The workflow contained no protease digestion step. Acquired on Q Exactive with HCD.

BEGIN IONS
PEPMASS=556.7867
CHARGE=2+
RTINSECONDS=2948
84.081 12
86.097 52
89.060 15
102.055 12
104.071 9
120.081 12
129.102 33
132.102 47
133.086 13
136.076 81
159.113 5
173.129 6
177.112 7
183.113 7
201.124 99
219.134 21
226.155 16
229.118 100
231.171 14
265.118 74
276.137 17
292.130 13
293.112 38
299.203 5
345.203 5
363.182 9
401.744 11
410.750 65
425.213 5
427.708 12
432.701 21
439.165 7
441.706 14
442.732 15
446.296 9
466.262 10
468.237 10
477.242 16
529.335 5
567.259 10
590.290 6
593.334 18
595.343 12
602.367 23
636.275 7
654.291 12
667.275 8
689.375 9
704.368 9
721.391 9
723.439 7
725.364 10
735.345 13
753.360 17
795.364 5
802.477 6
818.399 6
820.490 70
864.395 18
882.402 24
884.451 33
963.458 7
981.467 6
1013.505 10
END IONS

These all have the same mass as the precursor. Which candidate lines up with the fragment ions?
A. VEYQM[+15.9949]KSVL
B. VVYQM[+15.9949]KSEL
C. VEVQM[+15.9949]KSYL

Answer: A

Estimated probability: 99%
Marked peaks: 132.102 [y1]; 231.171 [y2]; 446.296 [y4]; 593.334 [y5]; 721.391 [y6]; 884.451 [y7]; 442.732 [y7 2+]; 1013.505 [y8]; 229.118 [b2]; 667.275 [b5]; 795.364 [b6]; 882.402 [b7]; 441.706 [b7 2+]; 981.467 [b8]; 529.335 [y5-CH4SO]; 704.368 [y6-NH3]; 818.399 [b7-CH4SO]; 864.395 [b7-H2O]; 432.701 [b7-H2O 2+]; 963.458 [b8-H2O]; 201.124 [a2]; 265.118 [internal-EY-CO]; 276.137 [internal-M[+15.9949]K]; 292.130 [internal-YQ]; 293.112 [internal-EY]; 439.165 [internal-YQM[+15.9949]]; 567.259 [internal-YQM[+15.9949]K]; 84.081 [imm K-NH3]; 86.097 [imm L/I]; 102.055 [imm E]; 136.076 [imm Y]